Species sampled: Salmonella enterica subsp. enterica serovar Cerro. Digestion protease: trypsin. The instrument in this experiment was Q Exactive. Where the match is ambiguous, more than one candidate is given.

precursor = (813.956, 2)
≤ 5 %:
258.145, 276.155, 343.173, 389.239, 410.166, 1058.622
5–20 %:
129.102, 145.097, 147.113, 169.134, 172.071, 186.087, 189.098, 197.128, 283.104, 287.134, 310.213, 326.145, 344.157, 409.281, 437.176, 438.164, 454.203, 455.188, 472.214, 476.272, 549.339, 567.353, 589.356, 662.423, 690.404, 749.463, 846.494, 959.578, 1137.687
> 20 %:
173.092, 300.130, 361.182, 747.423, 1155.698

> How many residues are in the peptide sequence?
It contains 16 residues.

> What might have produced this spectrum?
TANGQPVLVGTISIEK 0.99

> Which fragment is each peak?
129.102 = y1-H2O, 145.097 = a2, 147.113 = y1, 169.134 = PV-CO internal, 172.071 = NG internal, 173.092 = b2, 186.087 = AN internal, 197.128 = PV internal, 258.145 = y2-H2O, 276.155 = y2, 287.134 = b3, 300.130 = NGQ internal, 310.213 = PVL internal, 326.145 = b4-H2O, 344.157 = b4, 389.239 = y3, 409.281 = PVLV internal, 454.203 = b5-H2O, 455.188 = b5-NH3, 472.214 = b5, 476.272 = y4, 567.353 = PVLVGT internal, 589.356 = y5, 690.404 = y6, 747.423 = y7, 846.494 = y8, 959.578 = y9, 1137.687 = y11-H2O, 1155.698 = y11

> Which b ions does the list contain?
b2, b3, b4 and b5.

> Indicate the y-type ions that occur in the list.
y1, y2, y3, y4, y5, y6, y7, y8, y9 and y11.

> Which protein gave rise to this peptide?
Protein translocase subunit SecA (secA, Q8ZRT7, Salmonella typhimurium), residues 446 to 461 (other genes whose proteins hold it: 2).